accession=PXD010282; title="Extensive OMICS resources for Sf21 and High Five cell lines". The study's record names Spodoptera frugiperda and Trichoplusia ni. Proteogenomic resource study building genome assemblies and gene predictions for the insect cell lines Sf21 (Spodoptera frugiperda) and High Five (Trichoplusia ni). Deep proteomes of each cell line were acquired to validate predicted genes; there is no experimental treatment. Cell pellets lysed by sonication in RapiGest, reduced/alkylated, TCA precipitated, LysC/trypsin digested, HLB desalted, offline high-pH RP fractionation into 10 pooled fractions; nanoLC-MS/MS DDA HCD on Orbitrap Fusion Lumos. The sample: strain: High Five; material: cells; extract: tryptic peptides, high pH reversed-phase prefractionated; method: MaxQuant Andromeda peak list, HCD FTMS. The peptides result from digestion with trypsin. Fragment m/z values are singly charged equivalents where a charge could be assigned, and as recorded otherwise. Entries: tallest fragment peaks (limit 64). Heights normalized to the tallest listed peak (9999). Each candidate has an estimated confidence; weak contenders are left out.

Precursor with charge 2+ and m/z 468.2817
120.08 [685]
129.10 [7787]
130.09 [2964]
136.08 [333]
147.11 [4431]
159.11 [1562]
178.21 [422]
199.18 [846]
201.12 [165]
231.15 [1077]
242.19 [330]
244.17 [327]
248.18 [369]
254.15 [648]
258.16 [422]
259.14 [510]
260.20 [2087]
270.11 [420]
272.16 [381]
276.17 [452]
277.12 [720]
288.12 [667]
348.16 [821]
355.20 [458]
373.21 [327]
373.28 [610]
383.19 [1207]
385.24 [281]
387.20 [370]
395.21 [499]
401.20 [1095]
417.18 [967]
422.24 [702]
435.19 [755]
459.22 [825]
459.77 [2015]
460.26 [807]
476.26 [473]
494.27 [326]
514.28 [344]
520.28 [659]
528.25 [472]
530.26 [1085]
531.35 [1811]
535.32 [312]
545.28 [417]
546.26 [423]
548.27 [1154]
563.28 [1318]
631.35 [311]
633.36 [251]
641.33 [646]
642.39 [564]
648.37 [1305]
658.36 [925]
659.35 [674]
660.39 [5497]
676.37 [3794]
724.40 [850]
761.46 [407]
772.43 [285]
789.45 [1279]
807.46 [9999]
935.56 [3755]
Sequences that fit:
1. KFEASLIK (very strong)
Mods: none
Monoisotopic mass: 934.5488 Da
Bonds covered: 7 of 7
Protein match: Endoplasmic reticulum resident protein 29 (LOC113493769, A0A7E5VHB1)
Neutral mass: 934.549 Da
Residues the ladder does not order: none
Assignments: {"imm. F": 120.08, "y1-H2O": 129.10, "y1-NH3": 130.09, "y1": 147.11, "internal SL": 201.12, "y2-H2O": 242.19, "a2": 248.18, "internal ASL-H2O": 254.15, "b2-H2O": 258.16, "b2-NH3": 259.14, "y2": 260.20, "internal EAS-H2O": 270.11, "internal ASL": 272.16, "b2": 276.17, "internal FE": 277.12, "internal EAS": 288.12, "internal FEA": 348.16, "y3": 373.28, "internal ASLI": 385.24, "b3-H2O": 387.20, "internal EASL": 401.20, "internal FEAS": 435.19, "b4-NH3": 459.22, "precursor-NH3++": 459.77, "b4": 476.26, "y5": 531.35, "b5-H2O": 545.28, "b5": 563.28, "y6-H2O": 642.39, "a6": 648.37, "b6-H2O": 658.36, "b6-NH3": 659.35, "y6": 660.39, "b6": 676.37, "a7": 761.46, "b7-NH3": 772.43, "b7": 789.45, "y7": 807.46, "precursor": 935.56}